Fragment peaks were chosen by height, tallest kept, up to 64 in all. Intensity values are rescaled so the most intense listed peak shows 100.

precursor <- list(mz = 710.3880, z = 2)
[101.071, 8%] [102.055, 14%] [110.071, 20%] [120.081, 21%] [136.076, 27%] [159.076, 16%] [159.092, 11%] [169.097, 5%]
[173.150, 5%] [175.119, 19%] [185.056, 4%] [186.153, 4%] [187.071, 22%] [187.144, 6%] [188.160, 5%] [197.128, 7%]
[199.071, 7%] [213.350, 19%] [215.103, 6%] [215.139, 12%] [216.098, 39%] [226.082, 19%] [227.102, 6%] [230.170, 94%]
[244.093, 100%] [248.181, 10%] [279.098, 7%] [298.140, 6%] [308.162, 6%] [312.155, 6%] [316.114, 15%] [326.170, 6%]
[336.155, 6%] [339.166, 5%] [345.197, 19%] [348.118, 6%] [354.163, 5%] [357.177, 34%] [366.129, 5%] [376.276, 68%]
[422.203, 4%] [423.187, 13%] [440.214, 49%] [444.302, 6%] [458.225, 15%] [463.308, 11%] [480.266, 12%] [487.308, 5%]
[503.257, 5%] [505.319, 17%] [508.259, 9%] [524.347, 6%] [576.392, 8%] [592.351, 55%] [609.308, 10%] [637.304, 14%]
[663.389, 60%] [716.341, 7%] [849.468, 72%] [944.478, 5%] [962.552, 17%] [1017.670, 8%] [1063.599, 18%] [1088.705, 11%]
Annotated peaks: 376.276 (y1 +K(tmt)), 505.319 (y2 +E), 592.351 (y3 +S), 663.389 (y4 +A), 849.468 (y5 +W), 962.552 (y6 +I), 1063.599 (y7 +T), 244.093 (b2 +NE), 357.177 (b3 +I), 458.225 (b4 +T), 487.308 (y2-H2O), 226.082 (b2-H2O), 339.166 (b3-H2O), 440.214 (b4-H2O), 216.098 (a2), 159.076 (internal-AS), 187.144 (internal-IT-CO), 197.128 (internal-IT-H2O), 215.139 (internal-IT), 102.055 (imm E), 159.092 (imm W), 230.170 (cleaved tag)
Ranked matches:
1. NEITIWASEK(tmt) (prob. 0.99)
Modified residues: a TMT 6/10/11-plex tag on K10
Chemical formula: C61[13C]4H103N14[15N]O20
Bond coverage: 8 of 9
Species: Homo sapiens

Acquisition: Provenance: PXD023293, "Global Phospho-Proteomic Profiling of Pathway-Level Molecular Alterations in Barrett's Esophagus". The sample is from Homo sapiens. Sample conditions: material: esophageal biopsy; multiplexed: Barrett's esophagus, paired adjacent normal and non-Barrett's control biopsies. Enzyme used for proteolysis: trypsin. The measurements were made on Q Exactive HF-X. These are deconvoluted peaks, so an ion of higher charge, the precursor included, can appear at its 1+ m/z.